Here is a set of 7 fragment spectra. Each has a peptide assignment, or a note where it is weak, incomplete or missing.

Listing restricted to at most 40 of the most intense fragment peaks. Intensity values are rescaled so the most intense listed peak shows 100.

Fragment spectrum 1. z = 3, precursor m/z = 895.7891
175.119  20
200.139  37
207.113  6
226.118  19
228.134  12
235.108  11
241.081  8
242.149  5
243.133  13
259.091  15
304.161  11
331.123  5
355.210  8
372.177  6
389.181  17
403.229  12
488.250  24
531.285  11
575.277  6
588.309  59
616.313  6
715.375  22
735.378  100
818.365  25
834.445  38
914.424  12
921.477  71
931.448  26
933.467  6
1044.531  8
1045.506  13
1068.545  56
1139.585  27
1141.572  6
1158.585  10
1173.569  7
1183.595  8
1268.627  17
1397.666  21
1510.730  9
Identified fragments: 175.119 (y1 +R), 1045.506 (y8), 921.477 (y15^2), 243.133 (b2 +IE), 372.177 (b3 +E)
Interpretation: IEELEETNKNLQKAEEELQELR
Confidence: 60%

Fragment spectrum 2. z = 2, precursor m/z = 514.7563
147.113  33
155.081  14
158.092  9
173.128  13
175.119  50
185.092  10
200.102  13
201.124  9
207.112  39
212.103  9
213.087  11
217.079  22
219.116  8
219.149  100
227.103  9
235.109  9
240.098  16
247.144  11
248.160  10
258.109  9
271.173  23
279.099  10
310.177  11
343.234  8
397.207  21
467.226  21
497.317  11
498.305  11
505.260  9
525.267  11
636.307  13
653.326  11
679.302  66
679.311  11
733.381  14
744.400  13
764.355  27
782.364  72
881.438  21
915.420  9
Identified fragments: 147.113 (y1 +K), 310.177 (y2 +Y), 397.207 (y3 +S), 525.267 (y4 +Q), 653.326 (y5 +Q), 782.364 (y6 +E), 881.438 (y7 +V), 247.144 (b2 +FV), 764.355 (y6-H2O), 219.149 (a2), 240.098 (internal-EQ-H2O), 258.109 (internal-EQ)
Interpretation: FVEQQSYK
Confidence: 99%
Molecular formula: C47H69N11O15; Matched intensity: 43%; Stretches of unproven order: none

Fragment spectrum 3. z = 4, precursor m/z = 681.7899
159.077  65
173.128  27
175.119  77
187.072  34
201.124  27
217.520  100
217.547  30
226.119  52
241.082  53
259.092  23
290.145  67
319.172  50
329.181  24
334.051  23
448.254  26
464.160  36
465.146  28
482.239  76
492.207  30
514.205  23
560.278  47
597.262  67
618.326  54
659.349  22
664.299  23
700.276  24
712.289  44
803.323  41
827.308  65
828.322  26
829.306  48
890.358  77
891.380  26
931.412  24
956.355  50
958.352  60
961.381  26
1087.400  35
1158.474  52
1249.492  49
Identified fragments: 175.119 (y1 +R), 290.145 (y2 +D), 492.207 (y4 +SD), 803.323 (y7 +SSH), 890.358 (y8 +S), 961.381 (y9 +A), 1249.492 (y12 +SSN), 187.072 (b2 +GE), 159.077 (a2), 329.181 (internal-NTL)
Interpretation: GEPQYSSHSSSNTLSSNASSSHSDDR
Confidence: 90%
Molecular formula: C106H162N36O49; Matched intensity: 28%; Stretches of unproven order: G1-E2, P3-L14, S15-N17, S20-H22, S23-D24

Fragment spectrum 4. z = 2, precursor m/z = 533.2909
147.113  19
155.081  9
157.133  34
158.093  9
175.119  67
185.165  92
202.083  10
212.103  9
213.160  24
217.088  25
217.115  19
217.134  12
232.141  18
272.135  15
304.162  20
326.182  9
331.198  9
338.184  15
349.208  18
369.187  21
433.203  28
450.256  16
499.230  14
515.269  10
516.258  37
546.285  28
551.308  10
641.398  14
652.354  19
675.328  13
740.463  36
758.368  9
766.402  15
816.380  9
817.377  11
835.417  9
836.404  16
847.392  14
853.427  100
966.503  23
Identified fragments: 147.113 (y1 +K), 349.208 (y3 +TT), 450.256 (y4 +T), 551.308 (y5 +T), 652.354 (y6 +T), 766.402 (y7 +N), 853.427 (y8 +S), 966.503 (y9 +L), 213.160 (b2 +VL), 331.198 (y3-H2O), 835.417 (y8-H2O), 836.404 (y8-NH3), 185.165 (a2), 202.083 (internal-SN)
Interpretation: VLSNTTTTTK
Confidence: 99%
Molecular formula: C44H80N12O18; Matched intensity: 43%; Stretches of unproven order: none

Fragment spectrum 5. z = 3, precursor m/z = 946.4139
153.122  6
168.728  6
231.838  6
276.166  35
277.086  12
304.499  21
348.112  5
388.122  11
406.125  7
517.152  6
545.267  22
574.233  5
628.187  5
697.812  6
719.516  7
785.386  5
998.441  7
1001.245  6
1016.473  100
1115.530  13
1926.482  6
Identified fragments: 1016.473 (y17^2), 574.233 (b4)
Interpretation: EC[+71.0371]RNTMFGHTNSVNHC[+71.0371]RFSPDDK
Confidence: 60%

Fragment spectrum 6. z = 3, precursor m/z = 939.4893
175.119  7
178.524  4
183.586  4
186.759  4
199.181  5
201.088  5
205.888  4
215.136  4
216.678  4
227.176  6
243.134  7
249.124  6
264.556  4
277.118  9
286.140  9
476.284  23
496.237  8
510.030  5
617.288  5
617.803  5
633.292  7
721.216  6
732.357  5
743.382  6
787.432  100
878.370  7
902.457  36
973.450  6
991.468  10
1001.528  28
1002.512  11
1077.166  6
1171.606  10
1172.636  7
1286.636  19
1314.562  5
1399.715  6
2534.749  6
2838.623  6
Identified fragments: 175.119 (y1 +R), 476.284 (y4 +STL), 787.432 (y7 +PVD), 902.457 (y8 +D), 1001.528 (y9 +V), 1286.636 (y12 +DGI), 277.118 (b2 +FE), 991.468 (b9), 973.450 (b9-H2O), 249.124 (a2), 199.181 (internal-LL-CO), 201.088 (internal-EA), 227.176 (internal-LL), 243.134 (internal-LE), 286.140 (internal-LDG)
Interpretation: FESQDTVALLEAILDGIVDPVDSTLR
Confidence: 90%
Molecular formula: C124H202N30O44; Matched intensity: 66%; Stretches of unproven order: F1-E2, S3-L9, L10-L14, D15-I17, P20-D22, S23-L25

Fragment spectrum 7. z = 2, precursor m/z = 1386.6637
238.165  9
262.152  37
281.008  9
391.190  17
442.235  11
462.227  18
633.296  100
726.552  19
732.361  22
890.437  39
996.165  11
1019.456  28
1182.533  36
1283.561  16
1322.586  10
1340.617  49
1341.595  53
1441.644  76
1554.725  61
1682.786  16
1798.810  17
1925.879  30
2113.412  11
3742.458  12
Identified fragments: 262.152 (y2 +SR), 391.190 (y3 +E), 1340.617 (b11), 1554.725 (b13 +LT), 1322.586 (b11-H2O)
Interpretation: FFAFWGQDINNLTTPLEC[+71.0371]GRESR
Confidence: 60%

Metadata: Material from Homo sapiens was analysed. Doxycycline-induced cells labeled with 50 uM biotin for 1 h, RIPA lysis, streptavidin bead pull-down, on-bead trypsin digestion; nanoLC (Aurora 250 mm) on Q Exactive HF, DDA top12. Digestion was done with trypsin. Acquisition was done on Q Exactive HF. Peaks come from MaxQuant's processed lists, in which most multiply charged fragments are given as 1+.